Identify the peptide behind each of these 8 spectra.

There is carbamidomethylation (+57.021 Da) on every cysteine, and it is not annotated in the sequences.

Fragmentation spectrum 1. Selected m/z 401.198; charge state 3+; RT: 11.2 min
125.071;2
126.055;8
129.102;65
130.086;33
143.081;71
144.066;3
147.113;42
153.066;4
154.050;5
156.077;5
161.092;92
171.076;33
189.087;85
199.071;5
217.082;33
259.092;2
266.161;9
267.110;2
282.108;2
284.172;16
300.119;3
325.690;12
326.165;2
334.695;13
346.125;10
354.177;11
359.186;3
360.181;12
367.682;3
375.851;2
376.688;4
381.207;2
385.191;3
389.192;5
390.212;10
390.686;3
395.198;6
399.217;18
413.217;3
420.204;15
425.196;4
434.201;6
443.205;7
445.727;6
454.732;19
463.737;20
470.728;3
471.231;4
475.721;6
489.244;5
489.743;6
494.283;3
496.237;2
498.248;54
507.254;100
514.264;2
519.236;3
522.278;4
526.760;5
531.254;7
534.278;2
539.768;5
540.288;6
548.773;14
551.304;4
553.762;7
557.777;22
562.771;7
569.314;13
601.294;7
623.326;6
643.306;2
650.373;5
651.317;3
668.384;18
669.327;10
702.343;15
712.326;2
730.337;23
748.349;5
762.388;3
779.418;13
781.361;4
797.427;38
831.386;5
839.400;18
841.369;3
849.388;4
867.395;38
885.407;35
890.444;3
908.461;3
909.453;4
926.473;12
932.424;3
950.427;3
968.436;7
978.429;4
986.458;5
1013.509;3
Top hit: STSEEVREHK - confident, 99%
Modified residues: none
Matched intensity: 64%
Protein match: Protein lap4 isoform X1 (LOC113496801, A0A7E5VUW9)
Precursor neutral mass: 1200.572 Da
Peak assignments:
- 147.113: y1
- 284.172: y2
- 413.217: y3
- 569.314: y4
- 668.384: y5
- 334.695: y5^2+
- 797.427: y6
- 399.217: y6^2+
- 926.473: y7
- 463.737: y7^2+
- 1013.509: y8
- 507.254: y8^2+
- 557.777: y9^2+
- 189.087: b2
- 129.102: y1-18
- 130.086: y1-17
- 266.161: y2-18
- 551.304: y4-18
- 650.373: y5-18
- 325.690: y5-18^2+
- 779.418: y6-18
- 390.212: y6-18^2+
- 908.461: y7-18
- 454.732: y7-18^2+
- 498.248: y8-18^2+
- 548.773: y9-18^2+
- 171.076: b2-18
- 519.236: b9-18^2+
- 161.092: a2
- 601.294: precursor^2+
- 199.071: int(SE-18)
- 217.082: int(SE)
- 259.092: int(EE)
- 267.110: int(EH)
- 346.125: int(SEE)
- 514.264: int(EEVR)
- 522.278: int(VREH)

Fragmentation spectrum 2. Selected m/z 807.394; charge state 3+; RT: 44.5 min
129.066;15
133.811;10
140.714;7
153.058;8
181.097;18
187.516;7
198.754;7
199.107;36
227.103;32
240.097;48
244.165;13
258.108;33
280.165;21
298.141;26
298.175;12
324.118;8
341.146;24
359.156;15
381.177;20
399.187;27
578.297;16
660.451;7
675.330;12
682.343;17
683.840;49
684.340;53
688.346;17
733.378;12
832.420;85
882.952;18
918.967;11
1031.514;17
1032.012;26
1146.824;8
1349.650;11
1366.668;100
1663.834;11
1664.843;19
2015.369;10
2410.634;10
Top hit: EQTPEATPTVPDTNGSRPSPNPK - fairly confident, 90%
Modified residues: none
Matched intensity: 80%
Protein match: Arginine-glutamic acid dipeptide repeats protein (LOC113502148, A0A7E5WF69)
Precursor neutral mass: 2419.160 Da
Peak assignments:
- 244.165: y2
- 1366.668: y13
- 683.840: y13^2+
- 733.378: y14^2+
- 1663.834: y16
- 832.420: y16^2+
- 882.952: y17^2+
- 1031.514: y20^2+
- 258.108: b2
- 359.156: b3
- 1349.650: y13-17
- 675.330: y13-17^2+
- 240.097: b2-18
- 341.146: b3-18
- 181.097: int(TP-18)
- 199.107: int(TP)
- 227.103: int(PE)
- 280.165: int(PTV-18)
- 298.141: int(PEA)
- 298.175: int(PTV)
- 399.187: int(TPEA)
- 684.340: y13^2+ iso1
- 1032.012: y20^2+ iso1
- 1664.843: y16 iso1

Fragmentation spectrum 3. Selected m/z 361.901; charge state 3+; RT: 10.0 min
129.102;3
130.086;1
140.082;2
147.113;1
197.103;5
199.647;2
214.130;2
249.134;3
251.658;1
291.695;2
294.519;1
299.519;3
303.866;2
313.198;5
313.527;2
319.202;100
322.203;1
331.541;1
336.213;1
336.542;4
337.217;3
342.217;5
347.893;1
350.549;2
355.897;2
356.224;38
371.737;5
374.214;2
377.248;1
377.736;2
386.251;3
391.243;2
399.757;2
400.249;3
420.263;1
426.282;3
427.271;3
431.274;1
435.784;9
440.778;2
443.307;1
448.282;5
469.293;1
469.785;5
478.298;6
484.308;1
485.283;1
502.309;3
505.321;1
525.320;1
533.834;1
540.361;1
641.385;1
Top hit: GRVIRAQRK - confident, 99%
Modified residues: none
Matched intensity: 35%
Protein match: Large ribosomal subunit protein uL2 (LOC113492691, A0A7E5VCT2)
Precursor neutral mass: 1082.681 Da
Peak assignments:
- 147.113: y1
- 431.274: y3
- 502.309: y4
- 251.658: y4^2+
- 386.251: y6^2+
- 435.784: y7^2+
- 214.130: b2
- 313.198: b3
- 426.282: b4
- 291.695: b5^2+
- 391.243: b7^2+
- 469.293: b8^2+
- 129.102: y1-18
- 130.086: y1-17
- 485.283: y4-17
- 641.385: y5-17
- 377.736: y6-17^2+
- 427.271: y7-17^2+
- 505.321: y8-17^2+
- 197.103: b2-17
- 355.897: precursor-18^3+
- 356.224: precursor-17^3+

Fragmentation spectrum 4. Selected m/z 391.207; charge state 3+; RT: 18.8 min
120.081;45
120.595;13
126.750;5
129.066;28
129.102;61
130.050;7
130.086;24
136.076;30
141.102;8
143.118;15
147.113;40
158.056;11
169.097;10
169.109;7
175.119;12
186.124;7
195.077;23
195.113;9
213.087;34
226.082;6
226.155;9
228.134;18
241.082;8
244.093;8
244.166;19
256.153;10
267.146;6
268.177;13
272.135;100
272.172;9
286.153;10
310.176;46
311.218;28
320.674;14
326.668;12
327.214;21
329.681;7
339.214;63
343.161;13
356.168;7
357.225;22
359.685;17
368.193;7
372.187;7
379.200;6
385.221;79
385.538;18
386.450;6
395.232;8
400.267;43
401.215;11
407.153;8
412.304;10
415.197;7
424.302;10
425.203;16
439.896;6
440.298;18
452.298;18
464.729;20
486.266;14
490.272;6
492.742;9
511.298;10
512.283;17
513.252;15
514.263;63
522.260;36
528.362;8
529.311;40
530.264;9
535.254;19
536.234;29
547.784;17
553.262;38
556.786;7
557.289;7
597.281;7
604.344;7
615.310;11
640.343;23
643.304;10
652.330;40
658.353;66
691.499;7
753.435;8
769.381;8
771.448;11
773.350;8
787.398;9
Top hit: RDLEEERPK - confident, 99%
Modified residues: none
Matched intensity: 44%
Protein match: Transcription factor GAGA-like isoform X1 (LOC113499264, A0A7E5W4E5)
Precursor neutral mass: 1170.599 Da
Peak assignments:
- 147.113: y1
- 244.166: y2
- 400.267: y3
- 529.311: y4
- 658.353: y5
- 329.681: y5^2+
- 787.398: y6
- 272.135: b2
- 385.221: b3
- 514.263: b4
- 643.304: b5
- 464.729: b7^2+
- 513.252: b8^2+
- 129.102: y1-18
- 130.086: y1-17
- 226.155: y2-18
- 511.298: y4-18
- 512.283: y4-17
- 256.153: y4-18^2+
- 640.343: y5-18
- 320.674: y5-18^2+
- 769.381: y6-18
- 368.193: b3-17
- 357.225: a3
- 486.266: a4
- 615.310: a5
- 415.197: int(EER)

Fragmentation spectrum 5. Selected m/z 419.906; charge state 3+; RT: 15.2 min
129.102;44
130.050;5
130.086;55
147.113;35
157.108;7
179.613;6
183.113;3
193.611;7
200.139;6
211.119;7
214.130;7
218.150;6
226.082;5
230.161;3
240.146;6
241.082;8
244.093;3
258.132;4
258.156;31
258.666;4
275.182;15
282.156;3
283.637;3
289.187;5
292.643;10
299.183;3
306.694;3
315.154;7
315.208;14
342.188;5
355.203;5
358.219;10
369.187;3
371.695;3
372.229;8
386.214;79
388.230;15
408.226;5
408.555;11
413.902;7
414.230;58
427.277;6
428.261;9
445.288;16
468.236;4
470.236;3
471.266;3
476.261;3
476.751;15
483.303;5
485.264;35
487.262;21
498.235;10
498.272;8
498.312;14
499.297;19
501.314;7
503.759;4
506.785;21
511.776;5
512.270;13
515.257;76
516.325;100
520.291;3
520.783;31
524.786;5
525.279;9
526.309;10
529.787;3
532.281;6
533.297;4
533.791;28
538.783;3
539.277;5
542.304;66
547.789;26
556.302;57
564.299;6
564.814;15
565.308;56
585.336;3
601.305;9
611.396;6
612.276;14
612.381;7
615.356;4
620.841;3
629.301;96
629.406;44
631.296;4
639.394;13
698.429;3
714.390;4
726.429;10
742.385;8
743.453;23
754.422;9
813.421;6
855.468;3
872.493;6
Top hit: RTQENLARAAK - confident, 99%
Modified residues: none
Matched intensity: 75%
Protein match: Eukaryotic translation initiation factor 3 subunit H (LOC113501042, A0A7E5WAY5)
Precursor neutral mass: 1256.696 Da
Peak assignments:
- 147.113: y1
- 218.150: y2
- 289.187: y3
- 445.288: y4
- 516.325: y5
- 258.666: y5^2+
- 629.406: y6
- 315.208: y6^2+
- 743.453: y7
- 372.229: y7^2+
- 872.493: y8
- 258.156: b2
- 386.214: b3
- 193.611: b3^2+
- 515.257: b4
- 258.132: b4^2+
- 629.301: b5
- 315.154: b5^2+
- 742.385: b6
- 371.695: b6^2+
- 813.421: b7
- 485.264: b8^2+
- 520.783: b9^2+
- 556.302: b10^2+
- 129.102: y1-18
- 130.086: y1-17
- 200.139: y2-18
- 427.277: y4-18
- 428.261: y4-17
- 499.297: y5-17
- 612.381: y6-17
- 306.694: y6-17^2+
- 726.429: y7-17
- 855.468: y8-17
- 542.304: y10-18^2+
- 240.146: b2-18
- 369.187: b3-17
- 498.235: b4-17
- 612.276: b5-17
- 476.261: b8-18^2+
- 476.751: b8-17^2+
- 511.776: b9-18^2+
- 512.270: b9-17^2+
- 547.789: b10-17^2+
- 230.161: a2
- 358.219: a3
- 487.262: a4
- 601.305: a5
- 714.390: a6
- 413.902: precursor-18^3+
- 414.230: precursor-17^3+
- 226.082: int(EN-18)
- 244.093: int(EN)
- 299.183: int(ARA)

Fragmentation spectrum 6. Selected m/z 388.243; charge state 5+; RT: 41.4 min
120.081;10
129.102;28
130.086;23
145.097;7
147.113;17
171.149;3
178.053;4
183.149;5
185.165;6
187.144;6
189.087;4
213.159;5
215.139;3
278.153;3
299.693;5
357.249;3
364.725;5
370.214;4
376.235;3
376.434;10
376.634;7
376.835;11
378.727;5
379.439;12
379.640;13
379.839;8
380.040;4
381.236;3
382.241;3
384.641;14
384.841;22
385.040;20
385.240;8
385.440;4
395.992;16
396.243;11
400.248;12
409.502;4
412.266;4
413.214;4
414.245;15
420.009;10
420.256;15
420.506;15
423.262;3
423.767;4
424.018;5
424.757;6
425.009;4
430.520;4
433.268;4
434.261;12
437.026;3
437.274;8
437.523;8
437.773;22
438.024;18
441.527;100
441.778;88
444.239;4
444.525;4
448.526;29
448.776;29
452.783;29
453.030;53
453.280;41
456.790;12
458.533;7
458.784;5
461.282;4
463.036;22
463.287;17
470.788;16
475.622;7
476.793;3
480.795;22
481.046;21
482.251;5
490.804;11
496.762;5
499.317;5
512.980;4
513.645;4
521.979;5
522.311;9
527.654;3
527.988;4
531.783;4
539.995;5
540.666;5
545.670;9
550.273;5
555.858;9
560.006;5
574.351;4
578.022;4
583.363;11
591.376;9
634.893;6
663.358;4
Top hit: ATLRRASAILRSQRPIK - confident, 99%
Modified residues: none
Matched intensity: 23%
Protein match: Large ribosomal subunit protein eL28 (LOC113499812, A0A7E5W7E8)
Precursor neutral mass: 1936.179 Da
Peak assignments:
- 147.113: y1
- 357.249: y3
- 364.725: y6^2+
- 499.317: y8^2+
- 555.858: y9^2+
- 591.376: y10^2+
- 634.893: y11^2+
- 299.693: b5^2+
- 378.727: b7^2+
- 414.245: b8^2+
- 470.788: b9^2+
- 475.622: b13^3+
- 527.654: b14^3+
- 560.006: b15^3+
- 129.102: y1-18
- 130.086: y1-17
- 434.261: y7-17^2+
- 490.804: y8-17^2+
- 370.214: b7-17^2+
- 145.097: a2
- 384.641: precursor-18^5+
- 384.841: precursor-17^5+
- 385.040: precursor-17^5+ iso1
- 385.240: precursor-17^5+ iso2
- 385.440: precursor-17^5+ iso3
- 527.988: b14^3+ iso1

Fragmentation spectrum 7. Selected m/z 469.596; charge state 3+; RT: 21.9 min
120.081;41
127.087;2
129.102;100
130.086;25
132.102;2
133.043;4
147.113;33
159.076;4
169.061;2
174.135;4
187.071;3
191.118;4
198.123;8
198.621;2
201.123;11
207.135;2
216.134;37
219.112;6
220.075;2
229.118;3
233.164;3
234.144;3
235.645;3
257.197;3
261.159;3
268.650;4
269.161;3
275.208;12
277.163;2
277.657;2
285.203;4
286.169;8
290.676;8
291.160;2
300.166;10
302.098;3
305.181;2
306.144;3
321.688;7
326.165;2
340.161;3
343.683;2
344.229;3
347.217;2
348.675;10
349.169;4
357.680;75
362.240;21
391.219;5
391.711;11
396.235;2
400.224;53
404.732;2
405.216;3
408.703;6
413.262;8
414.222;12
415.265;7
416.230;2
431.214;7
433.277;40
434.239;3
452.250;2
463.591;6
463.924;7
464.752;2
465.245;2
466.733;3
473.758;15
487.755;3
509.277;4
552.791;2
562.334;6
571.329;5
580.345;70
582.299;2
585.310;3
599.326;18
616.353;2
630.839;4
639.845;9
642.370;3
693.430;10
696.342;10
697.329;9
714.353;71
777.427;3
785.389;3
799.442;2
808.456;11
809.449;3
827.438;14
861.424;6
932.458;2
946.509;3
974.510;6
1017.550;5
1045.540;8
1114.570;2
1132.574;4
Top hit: RKQGEDIFASKK - confident, 99%
Modified residues: none
Matched intensity: 80%
Protein match: Large ribosomal subunit protein eL6 (LOC113503104, A0A7E5WJ27)
Precursor neutral mass: 1405.766 Da
Peak assignments:
- 147.113: y1
- 275.208: y2
- 362.240: y3
- 433.277: y4
- 580.345: y5
- 290.676: y5^2+
- 693.430: y6
- 347.217: y6^2+
- 808.456: y7
- 404.732: y7^2+
- 285.203: b2
- 413.262: b3
- 207.135: b3^2+
- 235.645: b4^2+
- 599.326: b5
- 300.166: b5^2+
- 714.353: b6
- 357.680: b6^2+
- 827.438: b7
- 414.222: b7^2+
- 974.510: b8
- 487.755: b8^2+
- 1045.540: b9
- 1132.574: b10
- 630.839: b11^2+
- 129.102: y1-18
- 130.086: y1-17
- 257.197: y2-18
- 344.229: y3-18
- 415.265: y4-18
- 562.334: y5-18
- 552.791: y10-18^2+
- 396.235: b3-17
- 198.621: b3-17^2+
- 582.299: b5-17
- 291.160: b5-18^2+
- 696.342: b6-18
- 697.329: b6-17
- 348.675: b6-18^2+
- 349.169: b6-17^2+
- 405.216: b7-18^2+
- 1114.570: b10-18
- 571.329: a5
- 799.442: a7
- 946.509: a8
- 1017.550: a9
- 463.591: precursor-18^3+
- 463.924: precursor-17^3+
- 159.076: int(AS)
- 169.061: int(GE-18)
- 187.071: int(GE)
- 191.118: int(FA-28)
- 198.123: int(SK-18)
- 201.123: int(DI-28)
- 216.134: int(SK)
- 219.112: int(FA)
- 229.118: int(DI)
- 233.164: int(IF-28)
- 261.159: int(IF)
- 302.098: int(GED)
- 306.144: int(FAS)
- 434.239: int(FASK)
- 120.081: immonium F

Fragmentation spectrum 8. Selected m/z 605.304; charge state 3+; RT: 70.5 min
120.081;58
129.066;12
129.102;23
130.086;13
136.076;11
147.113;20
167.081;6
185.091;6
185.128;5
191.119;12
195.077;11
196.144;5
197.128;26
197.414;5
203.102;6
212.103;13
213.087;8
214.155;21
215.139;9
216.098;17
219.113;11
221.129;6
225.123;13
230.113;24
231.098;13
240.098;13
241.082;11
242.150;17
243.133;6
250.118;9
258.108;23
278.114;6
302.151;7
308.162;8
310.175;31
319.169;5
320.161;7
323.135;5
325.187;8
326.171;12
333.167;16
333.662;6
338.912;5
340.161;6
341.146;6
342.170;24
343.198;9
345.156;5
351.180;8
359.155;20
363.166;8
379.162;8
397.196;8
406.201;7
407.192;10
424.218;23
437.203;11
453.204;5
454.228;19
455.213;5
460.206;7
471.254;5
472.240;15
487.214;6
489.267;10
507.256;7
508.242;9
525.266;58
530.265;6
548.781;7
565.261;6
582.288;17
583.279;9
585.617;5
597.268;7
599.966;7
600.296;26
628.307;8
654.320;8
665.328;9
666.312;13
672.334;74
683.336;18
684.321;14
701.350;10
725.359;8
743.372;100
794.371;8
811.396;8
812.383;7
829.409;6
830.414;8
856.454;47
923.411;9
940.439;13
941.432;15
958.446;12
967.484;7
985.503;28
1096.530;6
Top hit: QLTEQTQELAFTNYK - confident, 99%
Modified residues: none
Matched intensity: 78%
Protein match: Conserved oligomeric Golgi complex subunit 8 (LOC113498439, A0A7E5W0T4)
Precursor neutral mass: 1812.890 Da
Peak assignments:
- 147.113: y1
- 310.175: y2
- 424.218: y3
- 525.266: y4
- 672.334: y5
- 743.372: y6
- 856.454: y7
- 985.503: y8
- 242.150: b2
- 343.198: b3
- 472.240: b4
- 600.296: b5
- 701.350: b6
- 829.409: b7
- 958.446: b8
- 129.102: y1-18
- 130.086: y1-17
- 407.192: y3-17
- 507.256: y4-18
- 508.242: y4-17
- 654.320: y5-18
- 725.359: y6-18
- 967.484: y8-18
- 1096.530: y9-17
- 225.123: b2-17
- 325.187: b3-18
- 326.171: b3-17
- 454.228: b4-18
- 455.213: b4-17
- 582.288: b5-18
- 583.279: b5-17
- 683.336: b6-18
- 684.321: b6-17
- 811.396: b7-18
- 812.383: b7-17
- 940.439: b8-18
- 214.155: a2
- 185.128: int(LA)
- 191.119: int(AF-28)
- 197.128: int(LT-18)
- 203.102: int(TE-28)
- 212.103: int(QT-18)
- 213.087: int(TE-18)
- 215.139: int(LT)
- 216.098: int(TN)
- 219.113: int(AF)
- 230.113: int(QT)
- 231.098: int(TE)
- 240.098: int(EQ-18)
- 243.133: int(EL)
- 250.118: int(NY-28)
- 258.108: int(EQ)
- 278.114: int(NY)
- 302.151: int(AFT-18)
- 320.161: int(AFT)
- 341.146: int(TEQ-18)
- 345.156: int(FTN-18)
- 359.155: int(TEQ)
- 363.166: int(FTN)
- 379.162: int(TNY)
- 460.206: int(TEQT)
- 487.214: int(EQTQ)
- 120.081: immonium F
- 136.076: immonium Y

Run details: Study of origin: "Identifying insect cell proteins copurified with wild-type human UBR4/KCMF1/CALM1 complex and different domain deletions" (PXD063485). The sample analysed here came from Trichoplusia ni. Conditions of this sample: strain: High Five cells; material: purified recombinant human UBR4/KCMF1/CALM1 complex with copurified insect proteins; extract: HisTrap affinity and size-exclusion purification. The proteins underwent trypsin digestion. Data were collected with HCD fragmentation on Orbitrap Exploris 480.